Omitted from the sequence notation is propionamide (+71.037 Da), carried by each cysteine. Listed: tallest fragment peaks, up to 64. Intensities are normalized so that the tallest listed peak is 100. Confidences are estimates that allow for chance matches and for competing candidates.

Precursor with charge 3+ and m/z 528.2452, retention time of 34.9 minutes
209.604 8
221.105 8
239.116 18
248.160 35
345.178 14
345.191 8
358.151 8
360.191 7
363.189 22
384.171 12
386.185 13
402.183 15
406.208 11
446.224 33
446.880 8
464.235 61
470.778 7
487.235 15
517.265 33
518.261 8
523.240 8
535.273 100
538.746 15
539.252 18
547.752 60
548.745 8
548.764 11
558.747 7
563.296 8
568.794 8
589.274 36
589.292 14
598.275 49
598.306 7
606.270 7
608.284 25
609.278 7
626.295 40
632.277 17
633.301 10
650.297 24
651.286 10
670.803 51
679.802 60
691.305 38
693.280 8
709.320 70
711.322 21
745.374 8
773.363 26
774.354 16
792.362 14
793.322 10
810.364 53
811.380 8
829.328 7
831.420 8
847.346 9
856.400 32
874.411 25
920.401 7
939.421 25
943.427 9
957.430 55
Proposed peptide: (-18.01)-EIYTHFTCATDTK (70%); alternatively other (30%)
Assignments:
221.11 → internal-TH-18
239.12 → internal-TH
248.16 → y2
345.18 → y3-18
360.19 → a3
363.19 → y3
386.19 → internal-THF
446.22 → y4-18
464.24 → y4
517.27 → y5-18
535.27 → y5
538.75 → y9-18^2
539.25 → y9-18^2+i
547.75 → y9^2
589.27 → y10-18^2
598.28 → y10^2
608.28 → b5-18
626.30 → b5
670.80 → y11-18^2
679.80 → y11^2
691.31 → y6-18
709.32 → y6
773.36 → b6
792.36 → y7-18
810.36 → y7
856.40 → b7-18
874.41 → b7
939.42 → y8-18
957.43 → y8

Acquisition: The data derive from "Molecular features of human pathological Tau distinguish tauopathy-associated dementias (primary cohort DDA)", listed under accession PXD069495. The material is from Homo sapiens. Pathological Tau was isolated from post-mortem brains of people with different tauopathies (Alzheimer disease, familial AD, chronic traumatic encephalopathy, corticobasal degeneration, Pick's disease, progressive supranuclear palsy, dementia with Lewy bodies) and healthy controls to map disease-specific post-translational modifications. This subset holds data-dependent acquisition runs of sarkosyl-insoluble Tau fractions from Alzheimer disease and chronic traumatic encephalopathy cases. Sample details: material: cerebral cortex; clinical group: chronic traumatic encephalopathy; extract: sarkosyl-insoluble fraction. The digesting enzyme was trypsin. The spectra were recorded on timsTOF Pro.